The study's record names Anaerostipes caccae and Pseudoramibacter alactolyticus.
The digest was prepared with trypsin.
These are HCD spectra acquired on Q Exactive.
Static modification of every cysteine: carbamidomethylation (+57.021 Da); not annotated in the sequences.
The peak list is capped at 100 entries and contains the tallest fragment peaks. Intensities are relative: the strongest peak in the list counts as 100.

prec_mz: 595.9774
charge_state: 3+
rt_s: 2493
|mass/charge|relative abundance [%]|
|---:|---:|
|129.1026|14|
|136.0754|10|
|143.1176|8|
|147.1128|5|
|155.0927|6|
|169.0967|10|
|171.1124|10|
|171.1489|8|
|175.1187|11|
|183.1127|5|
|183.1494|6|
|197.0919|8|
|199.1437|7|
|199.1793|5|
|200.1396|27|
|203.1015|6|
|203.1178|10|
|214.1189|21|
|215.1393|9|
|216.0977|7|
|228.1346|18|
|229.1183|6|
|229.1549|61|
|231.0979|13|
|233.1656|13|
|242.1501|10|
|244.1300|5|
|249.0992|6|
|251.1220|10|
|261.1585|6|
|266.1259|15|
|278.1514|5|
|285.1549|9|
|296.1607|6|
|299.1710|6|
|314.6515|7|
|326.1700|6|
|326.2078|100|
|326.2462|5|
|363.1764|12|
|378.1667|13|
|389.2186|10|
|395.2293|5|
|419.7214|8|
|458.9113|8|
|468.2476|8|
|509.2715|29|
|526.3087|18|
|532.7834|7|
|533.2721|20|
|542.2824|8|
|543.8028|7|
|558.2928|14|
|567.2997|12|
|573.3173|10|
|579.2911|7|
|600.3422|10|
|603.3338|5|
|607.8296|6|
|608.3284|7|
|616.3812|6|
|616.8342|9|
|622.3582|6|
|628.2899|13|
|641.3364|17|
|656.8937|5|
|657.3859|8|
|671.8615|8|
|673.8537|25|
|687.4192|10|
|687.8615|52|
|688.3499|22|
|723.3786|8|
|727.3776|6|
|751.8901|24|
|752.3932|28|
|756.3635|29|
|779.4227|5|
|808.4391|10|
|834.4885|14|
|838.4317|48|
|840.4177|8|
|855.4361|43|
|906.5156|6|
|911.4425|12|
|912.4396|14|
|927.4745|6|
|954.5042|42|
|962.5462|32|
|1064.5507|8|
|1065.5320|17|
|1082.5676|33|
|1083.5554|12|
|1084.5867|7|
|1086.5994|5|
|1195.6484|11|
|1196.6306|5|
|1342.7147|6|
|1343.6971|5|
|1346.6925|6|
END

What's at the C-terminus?
Arginine, symbol R.

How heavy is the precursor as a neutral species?
Take the m/z, subtract 1.00728, multiply what remains by 3, and you get 1784.910 Da.

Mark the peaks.
y1 (175.1187), b2-NH3 (197.0919), b2 (214.1189), int TEF (378.1667), int FIQ (389.2186), y4 (526.3087), y9-H2O(2+) (532.7834), y9-NH3(2+) (533.2721), y5 (641.3364), y11(2+) (671.8615), y12-H2O(2+) (727.3776), y6 (756.3635), y7 (855.4361), y8 (954.5042), y9-H2O (1064.5507), y9-NH3 (1065.5320), y9 (1082.5676), y10 (1195.6484), y11 (1342.7147)

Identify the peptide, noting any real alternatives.
VNTEFIQVVDDHTIR, probability 99%

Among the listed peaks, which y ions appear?
y1, y4, y5, y6, y7, y8, y9, y10 and y11.

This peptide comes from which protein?
Diaminopimelate epimerase (dapF, B0ME98, Anaerostipes caccae), residues 200 to 214.